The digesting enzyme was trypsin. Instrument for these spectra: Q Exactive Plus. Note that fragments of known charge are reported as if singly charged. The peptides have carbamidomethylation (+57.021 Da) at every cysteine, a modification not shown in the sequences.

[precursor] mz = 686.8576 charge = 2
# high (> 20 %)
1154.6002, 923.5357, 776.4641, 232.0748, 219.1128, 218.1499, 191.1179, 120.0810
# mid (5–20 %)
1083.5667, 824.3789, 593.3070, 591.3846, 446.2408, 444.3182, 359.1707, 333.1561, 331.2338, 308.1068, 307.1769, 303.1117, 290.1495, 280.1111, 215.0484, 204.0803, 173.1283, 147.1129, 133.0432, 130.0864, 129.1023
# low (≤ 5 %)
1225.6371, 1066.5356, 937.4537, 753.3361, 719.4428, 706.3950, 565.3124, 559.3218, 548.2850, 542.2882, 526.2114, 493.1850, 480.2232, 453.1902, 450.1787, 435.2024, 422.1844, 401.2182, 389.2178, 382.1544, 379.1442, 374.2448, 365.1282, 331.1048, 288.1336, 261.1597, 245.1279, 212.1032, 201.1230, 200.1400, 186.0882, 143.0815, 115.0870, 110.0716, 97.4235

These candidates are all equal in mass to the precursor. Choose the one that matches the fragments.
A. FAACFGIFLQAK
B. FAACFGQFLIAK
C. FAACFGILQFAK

Result: B, FAACFGQFLIAK. Matches (b and y ions) = 12 for A, 15 for B and 12 for C.

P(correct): 99%
Explained peaks: [(115.0870, "int AA-CO"), (120.0810, "imm. F"), (129.1023, "y1-H2O"), (130.0864, "y1-NH3"), (133.0432, "imm. C(cam)"), (143.0815, "int AA"), (147.1129, "y1"), (186.0882, "int GQ"), (191.1179, "a2"), (200.1400, "y2-H2O"), (201.1230, "y2-NH3"), (204.0803, "int AC-CO"), (218.1499, "y2"), (219.1128, "b2"), (232.0748, "int AC"), (261.1597, "int FL"), (280.1111, "int CF-CO"), (290.1495, "b3"), (303.1117, "int AAC"), (308.1068, "int CF"), (331.2338, "y3"), (333.1561, "int FGQ"), (365.1282, "int CFG"), (374.2448, "int FLI"), (379.1442, "int ACF"), (389.2178, "int QFL"), (422.1844, "a4"), (444.3182, "y4"), (446.2408, "int GQFL"), (450.1787, "b4"), (480.2232, "int FGQF"), (493.1850, "int CFGQ"), (542.2882, "y9 2+"), (591.3846, "y5"), (719.4428, "y6"), (776.4641, "y7"), (923.5357, "y8"), (1066.5356, "y9-NH3"), (1083.5667, "y9"), (1154.6002, "y10"), (1225.6371, "y11")]